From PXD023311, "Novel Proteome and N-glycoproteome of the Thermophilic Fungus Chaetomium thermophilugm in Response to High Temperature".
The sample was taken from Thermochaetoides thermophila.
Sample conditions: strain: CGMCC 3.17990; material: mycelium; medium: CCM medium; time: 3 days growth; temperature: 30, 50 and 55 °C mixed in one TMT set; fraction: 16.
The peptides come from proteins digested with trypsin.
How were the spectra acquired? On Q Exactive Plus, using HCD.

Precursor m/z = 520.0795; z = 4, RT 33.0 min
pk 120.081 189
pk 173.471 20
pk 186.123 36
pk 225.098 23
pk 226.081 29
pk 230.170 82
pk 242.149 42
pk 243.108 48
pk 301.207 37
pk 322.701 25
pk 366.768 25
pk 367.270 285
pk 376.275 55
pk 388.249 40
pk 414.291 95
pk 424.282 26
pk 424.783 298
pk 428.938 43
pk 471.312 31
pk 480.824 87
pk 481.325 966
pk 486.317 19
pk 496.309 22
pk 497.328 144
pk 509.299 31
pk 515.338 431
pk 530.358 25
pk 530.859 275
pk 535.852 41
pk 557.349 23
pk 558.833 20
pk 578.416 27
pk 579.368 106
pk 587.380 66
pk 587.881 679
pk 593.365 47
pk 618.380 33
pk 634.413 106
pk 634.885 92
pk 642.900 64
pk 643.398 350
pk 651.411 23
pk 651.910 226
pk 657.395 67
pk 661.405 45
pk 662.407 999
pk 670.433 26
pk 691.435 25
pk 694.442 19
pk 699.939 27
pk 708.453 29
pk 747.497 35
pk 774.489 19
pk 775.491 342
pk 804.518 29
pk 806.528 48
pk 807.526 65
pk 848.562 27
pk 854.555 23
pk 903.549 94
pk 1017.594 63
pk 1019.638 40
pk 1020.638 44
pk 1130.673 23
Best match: [+229.1629]-ALTFLQNVIDK[+229.1629]K[+229.1629]
Confidence in the match: firm
PTMs: a TMT 6/10/11-plex tag on the N-terminus, a TMT 6/10/11-plex tag on K11 and a TMT 6/10/11-plex tag on K12
Formula: C88[13C]12H168N19[15N]3O24
Theoretical neutral mass: 2076.2915 Da
Precursor mass error: -1.3 ppm
Intensity explained: 82%
Cleavages seen: 11 of 11
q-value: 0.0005
Taxon: Chaetomium thermophilum
Peak labels: 376.28 -> y1, 367.27 -> y2++, 848.56 -> y3, 424.78 -> y3++, 481.33 -> y4++, 530.86 -> y5++, 587.88 -> y6++, 651.91 -> y7++, 708.45 -> y8++, 301.21 -> b1, 414.29 -> b2, 515.34 -> b3, 662.41 -> b4, 775.49 -> b5, 903.55 -> b6, 1017.59 -> b7, 579.37 -> y6-NH3++, 642.90 -> y7-H2O++, 643.40 -> y7-NH3++, 699.94 -> y8-NH3++, 497.33 -> b3-H2O, 634.41 -> a4, 747.50 -> a5, 242.15 -> internal LQ, 243.11 -> internal QN, 120.08 -> F immonium, 230.17 -> intact tag